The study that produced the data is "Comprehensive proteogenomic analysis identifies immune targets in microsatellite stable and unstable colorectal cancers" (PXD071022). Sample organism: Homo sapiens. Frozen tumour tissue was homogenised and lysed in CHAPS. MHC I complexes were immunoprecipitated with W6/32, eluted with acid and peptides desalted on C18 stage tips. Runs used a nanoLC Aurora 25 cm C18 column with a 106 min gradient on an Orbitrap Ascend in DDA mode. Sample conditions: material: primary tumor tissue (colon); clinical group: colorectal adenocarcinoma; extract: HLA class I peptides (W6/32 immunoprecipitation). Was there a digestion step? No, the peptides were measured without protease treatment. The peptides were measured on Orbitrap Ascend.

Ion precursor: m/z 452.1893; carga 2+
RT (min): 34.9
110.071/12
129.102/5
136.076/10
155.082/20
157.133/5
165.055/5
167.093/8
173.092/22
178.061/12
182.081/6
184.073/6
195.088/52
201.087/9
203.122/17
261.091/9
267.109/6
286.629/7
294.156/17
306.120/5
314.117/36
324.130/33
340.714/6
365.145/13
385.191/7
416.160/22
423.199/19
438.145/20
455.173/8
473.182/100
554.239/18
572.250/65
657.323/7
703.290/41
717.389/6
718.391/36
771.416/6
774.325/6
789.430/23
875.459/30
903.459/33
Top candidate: EAMVGHEM - 0.99
Calculated monoisotopic mass: 902.3626 Da
Precursor mass error: +1.6 ppm
Matched intensity: 64%
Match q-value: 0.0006
Protein: NF-kappa-B inhibitor zeta (NFKBIZ, Q9BYH8)
Residues: 383-390
Precursor neutral mass: 902.364 Da
Annotated peaks:
Imm-H 110.071
int. GH-28 167.093
a2 173.092
int. GH 195.088
b2 201.087
y2-18 261.091
int. HE 267.109
y5^2 286.629
int. VGH 294.156
int. GHE-18 306.120
b3-18 314.117
int. GHE 324.130
y3 416.160
int. VGHE 423.199
y4-18 455.173
y4 473.182
y5-18 554.239
y5 572.250
y6 703.290
y7 774.325